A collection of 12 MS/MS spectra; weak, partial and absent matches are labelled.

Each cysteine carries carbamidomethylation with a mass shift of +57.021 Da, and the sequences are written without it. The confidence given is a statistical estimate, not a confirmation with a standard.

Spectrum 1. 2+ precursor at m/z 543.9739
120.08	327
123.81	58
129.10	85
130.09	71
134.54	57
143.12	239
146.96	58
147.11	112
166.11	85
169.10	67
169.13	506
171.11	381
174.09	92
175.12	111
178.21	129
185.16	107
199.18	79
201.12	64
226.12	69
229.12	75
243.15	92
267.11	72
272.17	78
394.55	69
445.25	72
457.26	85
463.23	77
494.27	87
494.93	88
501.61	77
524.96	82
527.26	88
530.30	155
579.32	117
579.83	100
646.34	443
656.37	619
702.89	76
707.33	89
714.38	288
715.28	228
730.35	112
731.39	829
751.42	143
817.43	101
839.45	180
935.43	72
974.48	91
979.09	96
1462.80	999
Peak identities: none
First choice: unknown

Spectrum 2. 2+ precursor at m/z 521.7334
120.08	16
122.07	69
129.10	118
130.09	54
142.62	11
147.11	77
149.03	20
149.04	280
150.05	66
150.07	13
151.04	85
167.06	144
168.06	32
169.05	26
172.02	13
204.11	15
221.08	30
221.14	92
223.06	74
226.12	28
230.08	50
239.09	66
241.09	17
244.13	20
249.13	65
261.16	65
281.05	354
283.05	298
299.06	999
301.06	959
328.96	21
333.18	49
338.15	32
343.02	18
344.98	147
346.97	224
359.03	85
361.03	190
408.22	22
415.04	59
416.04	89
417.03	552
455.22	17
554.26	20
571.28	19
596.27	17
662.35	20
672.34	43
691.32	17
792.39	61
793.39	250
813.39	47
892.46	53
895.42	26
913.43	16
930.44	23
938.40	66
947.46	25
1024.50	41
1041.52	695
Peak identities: none
First choice: unassigned

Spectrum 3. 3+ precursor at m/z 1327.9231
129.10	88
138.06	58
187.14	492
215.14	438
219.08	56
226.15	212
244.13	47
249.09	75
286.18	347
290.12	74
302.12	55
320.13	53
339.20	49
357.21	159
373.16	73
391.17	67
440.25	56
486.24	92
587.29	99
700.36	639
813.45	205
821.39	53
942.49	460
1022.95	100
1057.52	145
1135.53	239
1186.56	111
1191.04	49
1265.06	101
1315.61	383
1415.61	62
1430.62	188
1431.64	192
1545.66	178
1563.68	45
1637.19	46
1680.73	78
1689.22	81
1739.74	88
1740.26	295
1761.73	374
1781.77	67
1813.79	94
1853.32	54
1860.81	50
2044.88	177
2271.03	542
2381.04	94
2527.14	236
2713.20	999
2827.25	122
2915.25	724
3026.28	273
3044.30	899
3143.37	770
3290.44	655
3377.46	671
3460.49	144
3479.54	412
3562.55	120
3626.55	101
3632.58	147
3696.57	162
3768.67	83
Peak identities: 700.36 = y6; 813.45 = y7; 942.49 = y8; 1057.52 = y9; 1186.56 = y10; 1315.61 = y11; 1430.62 = y12; 1545.66 = y13; 1761.73 = y15; 1860.81 = y16; 2044.88 = y18; 1022.95 = y18++; 1135.53 = y20++; 2527.14 = y23; 2713.20 = y25; 2915.25 = y27; 3044.30 = y28; 3143.37 = y29; 3290.44 = y30; 3377.46 = y31; 1689.22 = y31++; 1739.74 = y32++; 3696.57 = y34; 215.14 = b2; 286.18 = b3; 357.21 = b4; 2381.04 = y21-H2O; 1191.04 = y21-H2O++; 3026.28 = y28-H2O; 1563.68 = y29-NH3++; 1637.19 = y30-NH3++; 1680.73 = y31-NH3++; 3460.49 = y32-H2O; 3632.58 = y34-CH4SO; 339.20 = b4-H2O; 440.25 = b5-CH4SO; 486.24 = b5-H2O; 587.29 = b6-H2O; 821.39 = b8-H2O; 187.14 = a2; 219.08 = internal AM[Oxidation]; 226.15 = internal PK; 249.09 = internal M[Oxidation]T; 290.12 = internal AAM[Oxidation]; 302.12 = internal AM[Oxidation]T-H2O; 320.13 = internal AM[Oxidation]T; 391.17 = internal AAM[Oxidation]T; 1431.64 = y12 isotope; 1740.26 = y32++ isotope
First choice: TLAAM[Oxidation]TSFVESDGEGAEPKPSVSEDDEEDELPARDEL (0.99)
Modifications: oxidation on M5
Monoisotopic mass: 3980.7481 Da
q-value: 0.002
Protein: Protein disulfide-isomerase (LOC113501048, A0A7E5WAY7)
Location: 458-494

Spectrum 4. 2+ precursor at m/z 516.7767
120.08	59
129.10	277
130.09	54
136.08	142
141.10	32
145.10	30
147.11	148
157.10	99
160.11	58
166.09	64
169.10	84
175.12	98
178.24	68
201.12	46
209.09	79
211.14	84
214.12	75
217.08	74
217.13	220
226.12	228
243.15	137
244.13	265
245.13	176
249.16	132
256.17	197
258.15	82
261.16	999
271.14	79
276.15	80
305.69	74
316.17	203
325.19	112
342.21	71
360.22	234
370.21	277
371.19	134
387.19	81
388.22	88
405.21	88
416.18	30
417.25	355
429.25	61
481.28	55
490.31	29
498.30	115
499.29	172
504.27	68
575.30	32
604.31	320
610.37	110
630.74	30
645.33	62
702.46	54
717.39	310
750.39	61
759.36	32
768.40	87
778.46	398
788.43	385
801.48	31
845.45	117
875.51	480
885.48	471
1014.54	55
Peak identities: 175.12 = y1; 604.31 = y6; 717.39 = y7; 788.43 = y8; 885.48 = y9; 245.13 = b2; 316.17 = b3; 429.25 = b4; 217.13 = a2; 226.12 = internal SGV-H2O; 244.13 = internal SGV; 387.19 = internal ALDS; 120.08 = imm. F
First choice: FPALDSGVAR (0.75); or another sequence or form (0.25)

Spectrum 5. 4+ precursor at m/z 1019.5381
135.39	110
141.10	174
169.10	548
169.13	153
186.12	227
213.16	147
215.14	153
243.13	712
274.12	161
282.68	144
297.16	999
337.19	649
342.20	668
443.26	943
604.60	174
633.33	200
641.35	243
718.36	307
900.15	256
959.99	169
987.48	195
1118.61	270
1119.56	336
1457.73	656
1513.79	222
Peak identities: 443.26 = y4; 718.36 = y6; 243.13 = b2; 342.20 = b3; 641.35 = b6; 215.14 = a2; 141.10 = internal PA-CO; 169.10 = internal PA; 213.16 = internal LV; 297.16 = internal PAQ; 337.19 = internal PAPA
First choice: ELVIEGINPPAPHVAFSTIPAPAPAQPVAATSNVQM[Oxidation]PAQK (0.60); or another sequence or form (0.40)

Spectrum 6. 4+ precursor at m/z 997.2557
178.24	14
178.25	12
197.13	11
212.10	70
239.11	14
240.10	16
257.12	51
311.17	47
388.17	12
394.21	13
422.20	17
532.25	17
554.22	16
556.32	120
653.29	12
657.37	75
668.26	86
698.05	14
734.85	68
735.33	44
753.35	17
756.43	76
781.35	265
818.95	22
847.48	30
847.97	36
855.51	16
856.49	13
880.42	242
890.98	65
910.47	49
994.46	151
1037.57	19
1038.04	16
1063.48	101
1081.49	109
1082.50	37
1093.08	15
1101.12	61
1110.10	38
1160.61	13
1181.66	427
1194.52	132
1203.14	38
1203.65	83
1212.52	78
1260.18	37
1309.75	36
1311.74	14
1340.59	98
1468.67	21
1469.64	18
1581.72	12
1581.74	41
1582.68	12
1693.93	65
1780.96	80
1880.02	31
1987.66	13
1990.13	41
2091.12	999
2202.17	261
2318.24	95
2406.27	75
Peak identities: 556.32 = y5; 657.37 = y6; 756.43 = y7; 855.51 = y8; 1181.66 = y11; 1309.75 = y12; 818.95 = y15++; 1693.93 = y16; 847.48 = y16++; 1780.96 = y17; 890.98 = y17++; 1880.02 = y18; 2091.12 = y20; 1110.10 = y21++; 2318.24 = y22; 1203.14 = y23++; 554.22 = b5; 668.26 = b6; 781.35 = b7; 880.42 = b8; 994.46 = b9; 1081.49 = b10; 1212.52 = b11; 1340.59 = b12; 1468.67 = b13; 1581.74 = b14; 2202.17 = y21-NH3; 1063.48 = b10-H2O; 532.25 = b10-H2O++; 1194.52 = b11-H2O; 753.35 = a7; 212.10 = internal PN; 257.12 = internal QQ; 311.17 = internal PNV; 388.17 = internal MQQ; 1203.65 = y23++ isotope
First choice: [Acetyl]-SGTEHNIVNSMQQLSVQPNVSGPTEKPTQVVTPAVNR (0.99)
Modifications: acetylation on the N-terminus
Monoisotopic mass: 3984.9963 Da
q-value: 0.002
Protein: Transforming acidic coiled-coil-containing protein 3-like (LOC113498927, A0A7E5W2Z6)
Location: 2-38

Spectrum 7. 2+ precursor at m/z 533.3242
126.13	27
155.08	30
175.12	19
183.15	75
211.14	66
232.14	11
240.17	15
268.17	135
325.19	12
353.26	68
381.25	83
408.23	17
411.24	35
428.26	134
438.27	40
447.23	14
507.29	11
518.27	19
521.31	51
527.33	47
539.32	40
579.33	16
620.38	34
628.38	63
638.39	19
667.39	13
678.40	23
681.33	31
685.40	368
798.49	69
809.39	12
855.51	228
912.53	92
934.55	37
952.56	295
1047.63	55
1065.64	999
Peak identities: none
First choice: unidentified

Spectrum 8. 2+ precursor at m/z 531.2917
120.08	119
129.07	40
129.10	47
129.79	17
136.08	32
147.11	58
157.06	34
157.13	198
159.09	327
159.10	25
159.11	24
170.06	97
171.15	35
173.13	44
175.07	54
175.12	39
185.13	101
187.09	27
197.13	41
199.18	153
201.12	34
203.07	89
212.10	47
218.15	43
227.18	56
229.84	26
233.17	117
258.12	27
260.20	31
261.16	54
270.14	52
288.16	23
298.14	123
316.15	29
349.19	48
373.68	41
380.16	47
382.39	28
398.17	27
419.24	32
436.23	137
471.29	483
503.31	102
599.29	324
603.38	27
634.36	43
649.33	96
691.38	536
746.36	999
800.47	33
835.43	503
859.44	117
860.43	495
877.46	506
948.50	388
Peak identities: none
First choice: not identified

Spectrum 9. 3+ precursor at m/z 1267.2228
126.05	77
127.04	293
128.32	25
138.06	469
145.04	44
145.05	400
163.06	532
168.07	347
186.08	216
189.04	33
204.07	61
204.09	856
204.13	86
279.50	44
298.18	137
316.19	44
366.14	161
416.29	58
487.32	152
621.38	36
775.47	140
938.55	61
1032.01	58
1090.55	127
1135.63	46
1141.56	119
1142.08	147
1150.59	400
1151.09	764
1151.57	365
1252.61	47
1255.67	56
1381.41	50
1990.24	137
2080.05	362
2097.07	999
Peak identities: none
First choice: not identified

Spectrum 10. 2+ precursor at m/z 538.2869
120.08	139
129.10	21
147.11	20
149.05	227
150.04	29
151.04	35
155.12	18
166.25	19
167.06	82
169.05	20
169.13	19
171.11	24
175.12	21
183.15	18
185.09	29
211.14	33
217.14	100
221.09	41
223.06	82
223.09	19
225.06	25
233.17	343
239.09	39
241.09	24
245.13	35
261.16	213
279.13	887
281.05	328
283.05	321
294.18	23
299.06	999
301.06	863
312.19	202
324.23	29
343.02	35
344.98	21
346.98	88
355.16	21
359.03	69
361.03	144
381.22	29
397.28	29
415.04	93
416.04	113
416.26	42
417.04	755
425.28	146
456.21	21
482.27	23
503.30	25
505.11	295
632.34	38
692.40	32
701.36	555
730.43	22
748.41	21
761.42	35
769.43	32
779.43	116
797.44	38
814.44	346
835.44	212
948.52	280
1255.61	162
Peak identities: none
First choice: unassigned

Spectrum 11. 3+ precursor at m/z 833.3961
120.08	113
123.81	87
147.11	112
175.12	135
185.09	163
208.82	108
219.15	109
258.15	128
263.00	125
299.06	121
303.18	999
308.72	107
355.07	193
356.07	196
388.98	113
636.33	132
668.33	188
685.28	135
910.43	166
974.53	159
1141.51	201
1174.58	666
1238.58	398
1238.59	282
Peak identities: none
First choice: unidentified

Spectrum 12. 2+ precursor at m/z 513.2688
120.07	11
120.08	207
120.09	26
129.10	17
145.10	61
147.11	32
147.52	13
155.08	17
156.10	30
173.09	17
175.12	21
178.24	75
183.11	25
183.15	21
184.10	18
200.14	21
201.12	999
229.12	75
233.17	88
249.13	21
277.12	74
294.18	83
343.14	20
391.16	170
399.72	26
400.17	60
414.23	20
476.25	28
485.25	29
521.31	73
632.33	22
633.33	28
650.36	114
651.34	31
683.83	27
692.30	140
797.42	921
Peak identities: 147.11 = y1; 294.18 = y2; 521.31 = y4; 650.36 = y5; 797.42 = y6; 229.12 = b2; 129.10 = y1-H2O; 632.33 = y5-H2O; 633.33 = y5-NH3; 201.12 = a2; 249.13 = internal FE-CO; 277.12 = internal FE; 120.08 = imm. F
First choice: DIFENLFK (0.85); or another sequence or form (0.15)
Modifications: none
Monoisotopic mass: 1024.5229 Da
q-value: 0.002
Protein: Speckle targeted PIP5K1A-regulated poly(A) polymerase-like (LOC113496117, A0A7E5VRX5)
Location: 572-579

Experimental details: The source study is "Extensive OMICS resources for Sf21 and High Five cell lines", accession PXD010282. The study's record names Spodoptera frugiperda and Trichoplusia ni. Proteins were subjected to digestion with trypsin. Fragment m/z values are singly charged equivalents where a charge could be assigned, and as recorded otherwise.